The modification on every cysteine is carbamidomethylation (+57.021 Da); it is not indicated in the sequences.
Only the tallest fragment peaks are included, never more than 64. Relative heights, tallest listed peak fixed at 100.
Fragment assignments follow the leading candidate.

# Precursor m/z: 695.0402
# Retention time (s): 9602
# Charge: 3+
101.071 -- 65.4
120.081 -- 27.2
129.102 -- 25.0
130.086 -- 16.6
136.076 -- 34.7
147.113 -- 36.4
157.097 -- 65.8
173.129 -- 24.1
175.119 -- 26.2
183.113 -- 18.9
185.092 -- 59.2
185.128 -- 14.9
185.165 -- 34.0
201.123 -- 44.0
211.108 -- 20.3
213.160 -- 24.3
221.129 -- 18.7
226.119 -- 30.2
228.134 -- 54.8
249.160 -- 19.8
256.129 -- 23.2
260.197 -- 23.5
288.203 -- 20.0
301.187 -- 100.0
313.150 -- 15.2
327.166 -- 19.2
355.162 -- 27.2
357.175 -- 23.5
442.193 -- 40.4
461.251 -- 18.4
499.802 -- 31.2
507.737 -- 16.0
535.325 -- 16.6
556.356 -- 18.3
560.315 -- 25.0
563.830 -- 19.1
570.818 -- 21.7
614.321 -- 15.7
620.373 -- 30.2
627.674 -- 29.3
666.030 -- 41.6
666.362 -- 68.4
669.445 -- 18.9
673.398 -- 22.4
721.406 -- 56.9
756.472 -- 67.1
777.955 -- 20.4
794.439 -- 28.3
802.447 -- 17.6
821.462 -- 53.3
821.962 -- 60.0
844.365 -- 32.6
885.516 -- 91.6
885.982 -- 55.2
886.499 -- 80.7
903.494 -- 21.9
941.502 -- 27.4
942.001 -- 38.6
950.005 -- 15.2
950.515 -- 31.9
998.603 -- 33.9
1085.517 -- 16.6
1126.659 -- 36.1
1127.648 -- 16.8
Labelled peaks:
y1: 147.113
y3: 301.187
y5: 556.356
y6: 669.445
y7: 756.472
y8: 885.516
y9: 998.603
y9²⁺: 499.802
y10²⁺: 535.325
y11: 1126.659
y11²⁺: 563.830
y12²⁺: 620.373
y14²⁺: 721.406
y15²⁺: 777.955
y16²⁺: 821.462
y17²⁺: 885.982
y18²⁺: 950.005
y19³⁺: 666.030
b2: 185.092
b3: 313.150
b4: 442.193
b8: 844.365
b11: 1085.517
y1-H2O: 129.102
y1-NH3: 130.086
y18-NH3²⁺: 941.502
a2: 157.097
SL-CO internal: 173.129
SL-H2O internal: 183.113
AI internal: 185.128
SL internal: 201.123
PQ internal: 226.119
PQE internal: 355.162
DLGA internal: 357.175
Q immonium: 101.071
y19³⁺ iso1: 666.362
y16²⁺ iso1: 821.962
y18-NH3²⁺ iso1: 942.001
y18²⁺ iso1: 950.515
Best hit: SPQESLSDLGAIESLRVPGK [99%]
Mods: none
Theoretical neutral mass: 2082.0957 Da
Precursor mass error: +1.5 ppm
Species: Homo sapiens
Neutral mass: 2082.099 Da
Stretches of unproven order: S7-D8, R16-V17, P18-G19

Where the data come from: Species: Homo sapiens. Experimental condition: material: colorectal tissue, microdissected cells (FFPE); clinical group: adenoma. Protease: trypsin. The experiment used HCD for fragmentation.